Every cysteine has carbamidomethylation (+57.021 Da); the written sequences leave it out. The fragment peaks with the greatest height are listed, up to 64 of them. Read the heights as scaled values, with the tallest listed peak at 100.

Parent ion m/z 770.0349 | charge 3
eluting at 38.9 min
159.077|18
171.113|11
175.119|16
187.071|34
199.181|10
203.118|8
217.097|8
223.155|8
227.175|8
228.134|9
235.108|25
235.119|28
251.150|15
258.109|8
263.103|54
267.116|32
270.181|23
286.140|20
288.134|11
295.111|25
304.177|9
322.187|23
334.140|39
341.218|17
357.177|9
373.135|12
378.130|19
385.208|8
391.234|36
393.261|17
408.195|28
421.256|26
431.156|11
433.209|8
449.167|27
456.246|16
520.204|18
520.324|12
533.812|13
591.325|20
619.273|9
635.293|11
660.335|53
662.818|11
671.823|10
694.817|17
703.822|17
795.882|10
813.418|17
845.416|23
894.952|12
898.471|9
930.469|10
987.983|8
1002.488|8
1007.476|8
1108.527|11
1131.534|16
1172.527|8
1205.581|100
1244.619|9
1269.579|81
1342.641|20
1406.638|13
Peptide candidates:
1. ADFDAVVAIHPTGSEEFVTM(ox)R - 99%
Modified residues: oxidation on M20; Elemental formula: C101H154N26O34S; Mass error: -0.6 ppm; Matched intensity: 57%; Cleavages seen: 10 of 20; Organism: Aliivibrio salmonicida; Observed mass: 2307.083 Da
Matched peaks: 175.119 y1 +R | 1172.527 y10 | 1269.579 y11 +P | 635.293 y11++ | 1406.638 y12 +H | 703.822 y12++ | 795.882 y14++ +AI | 845.416 y15++ +V | 894.952 y16++ +V | 930.469 y17++ +A | 987.983 y18++ +D | 187.071 b2 +AD | 334.140 b3 +F | 449.167 b4 +D | 520.204 b5 +A | 619.273 b6 +V | 1007.476 y9-CH4SO | 1108.527 y10-CH4SO | 1205.581 y11-CH4SO | 1342.641 y12-CH4SO | 671.823 y12-CH4SO++ | 694.817 y12-H2O++ | 813.418 y15-CH4SO++ | 898.471 y17-CH4SO++ | 431.156 b4-H2O | 159.077 a2 | 270.181 int(AVV) | 286.140 int(DAV) | 322.187 int(AIH) | 341.218 int(AVVA) | 378.130 int(DFD) | 385.208 int(DAVV) | 421.256 int(VAIH) | 433.209 int(FDAV)

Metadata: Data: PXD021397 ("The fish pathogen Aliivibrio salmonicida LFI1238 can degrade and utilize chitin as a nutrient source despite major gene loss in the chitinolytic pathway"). Organism: Aliivibrio salmonicida LFI1238. Sample conditions: strain: LFI1238; medium: minimal medium with 1% beta-chitin as sole carbon source; time: mid-exponential phase. Peptides were generated by digestion with trypsin. How were the spectra acquired? On Q Exactive, using HCD.